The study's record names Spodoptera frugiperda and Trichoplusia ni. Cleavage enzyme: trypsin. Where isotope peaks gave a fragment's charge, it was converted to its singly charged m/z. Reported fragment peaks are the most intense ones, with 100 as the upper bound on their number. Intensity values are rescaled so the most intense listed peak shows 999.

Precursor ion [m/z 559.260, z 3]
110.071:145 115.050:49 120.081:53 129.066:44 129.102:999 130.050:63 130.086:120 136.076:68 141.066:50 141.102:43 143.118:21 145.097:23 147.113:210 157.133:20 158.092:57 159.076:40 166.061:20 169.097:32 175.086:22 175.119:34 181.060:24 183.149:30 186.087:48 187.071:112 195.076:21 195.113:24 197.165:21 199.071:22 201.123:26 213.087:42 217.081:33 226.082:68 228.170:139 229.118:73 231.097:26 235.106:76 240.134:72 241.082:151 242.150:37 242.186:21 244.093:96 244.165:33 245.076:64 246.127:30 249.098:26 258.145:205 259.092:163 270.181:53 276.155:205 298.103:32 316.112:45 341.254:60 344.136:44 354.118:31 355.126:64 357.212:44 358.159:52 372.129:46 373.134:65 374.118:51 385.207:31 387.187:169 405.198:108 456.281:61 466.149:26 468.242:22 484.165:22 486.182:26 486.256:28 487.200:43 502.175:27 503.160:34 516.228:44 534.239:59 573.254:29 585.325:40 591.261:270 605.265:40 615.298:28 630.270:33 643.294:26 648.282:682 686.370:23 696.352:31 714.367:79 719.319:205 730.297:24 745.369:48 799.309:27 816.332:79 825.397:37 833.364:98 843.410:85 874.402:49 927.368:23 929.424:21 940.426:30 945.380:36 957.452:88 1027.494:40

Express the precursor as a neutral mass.
Evaluating 3 × (m/z − 1.00728) gives 1674.758 Da.

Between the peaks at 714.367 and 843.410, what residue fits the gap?
The difference is 129.043, which corresponds to glutamate (E), residue mass 129.043.

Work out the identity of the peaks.
147.113 y(1) +K; 276.155 y(2) +E; 405.198 y(3) +E; 534.239 y(4) +E; 591.261 y(5) +G; 648.282 y(6) +G; 719.319 y(7) +A; 833.364 y(8) +N; 228.170 b(2) +VK; 341.254 b(3) +I; 456.281 b(4) +D; 585.325 b(5) +E; 714.367 b(6) +E; 843.410 b(7) +E; 957.452 b(8) +N; 129.102 y(1)-H2O; 130.086 y(1)-NH3; 258.145 y(2)-H2O; 387.187 y(3)-H2O; 516.228 y(4)-H2O; 573.254 y(5)-H2O; 630.270 y(6)-H2O; 816.332 y(8)-NH3; 945.380 y(9)-NH3; 696.352 b(6)-H2O; 825.397 b(7)-H2O; 940.426 b(8)-NH3; 686.370 a(6); 115.050 internal-GG; 129.066 internal-AG; 158.092 internal-NA-CO; 159.076 internal-GE-CO; 186.087 internal-NA; 187.071 internal-GE; 201.123 internal-ID-CO; 217.081 internal-DE-CO; 226.082 internal-EN-H2O; 229.118 internal-ID; 231.097 internal-EE-CO; 241.082 internal-EE-H2O; 242.186 internal-KI; 244.093 internal-EN; 245.076 internal-DE; 259.092 internal-EE; 298.103 internal-GEE-H2O; 316.112 internal-GEE; 355.126 internal-EEN-H2O; 357.212 internal-KID; 358.159 internal-IDE; 373.134 internal-EEN; 374.118 internal-DEE; 486.256 internal-KIDE; 487.200 internal-IDEE; 502.175 internal-EEEN; 503.160 internal-DEEE

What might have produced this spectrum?
* VKIDEEENAGGEEEK [99%]